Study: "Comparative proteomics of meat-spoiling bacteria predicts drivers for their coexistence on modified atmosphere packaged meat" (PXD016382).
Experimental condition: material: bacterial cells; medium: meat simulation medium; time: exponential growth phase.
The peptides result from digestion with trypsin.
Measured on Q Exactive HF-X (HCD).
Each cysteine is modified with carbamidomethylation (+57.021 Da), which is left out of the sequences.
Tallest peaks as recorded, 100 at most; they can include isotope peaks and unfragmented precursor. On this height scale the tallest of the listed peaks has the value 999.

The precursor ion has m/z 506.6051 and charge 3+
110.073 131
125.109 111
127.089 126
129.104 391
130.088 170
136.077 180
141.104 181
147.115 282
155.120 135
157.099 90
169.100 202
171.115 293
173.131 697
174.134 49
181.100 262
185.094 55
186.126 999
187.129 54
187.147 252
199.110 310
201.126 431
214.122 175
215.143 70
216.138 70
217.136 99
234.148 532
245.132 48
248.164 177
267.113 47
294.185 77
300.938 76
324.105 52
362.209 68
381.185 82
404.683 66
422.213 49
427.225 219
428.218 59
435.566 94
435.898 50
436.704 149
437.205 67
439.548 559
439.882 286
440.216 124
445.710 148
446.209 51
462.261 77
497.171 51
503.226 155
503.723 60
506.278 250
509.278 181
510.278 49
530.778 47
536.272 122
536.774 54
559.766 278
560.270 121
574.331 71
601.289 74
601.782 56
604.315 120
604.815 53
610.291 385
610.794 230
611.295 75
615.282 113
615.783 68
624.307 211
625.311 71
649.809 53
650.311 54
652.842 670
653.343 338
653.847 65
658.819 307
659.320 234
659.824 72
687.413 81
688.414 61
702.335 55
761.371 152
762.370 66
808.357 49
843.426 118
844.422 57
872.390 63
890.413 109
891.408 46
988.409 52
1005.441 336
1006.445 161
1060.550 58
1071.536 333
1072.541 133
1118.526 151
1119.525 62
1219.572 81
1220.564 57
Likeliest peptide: NVPFNNRVDLDSK - 99%
Explained intensity: 27%
Bond coverage: 6 of 12
Observed mass: 1516.793 Da
Labelled peaks: 186.13 is a2+, 652.84 is y11++, 234.15 is y2+, 129.10 is y1-H2O+, 653.34 is y11++ 13C, 147.12 is y1+, 214.12 is b2+, 130.09 is y1-NH3+, 604.32 is y10++, 435.57 is y11+++, 462.26 is y4+, 216.14 is y2-H2O+, 653.85 is y11++ 13C2, 1060.55 is y9+, 187.13 is a2+ 13C, 604.82 is y10++ 13C, 435.90 is y11+++ 13C, 530.78 is y9++
Probably mixed in: LSPTIDEHDFNTK/3 at m/z 506.26, with 201.13 is b2+, 248.16 is y2+, 362.21 is y3+, 509.28 is y4+, 624.31 is y5+, 761.37 is y6+, 890.41 is y7+, 1005.44 is y8+, 1118.53 is y9+, 1219.57 is y10+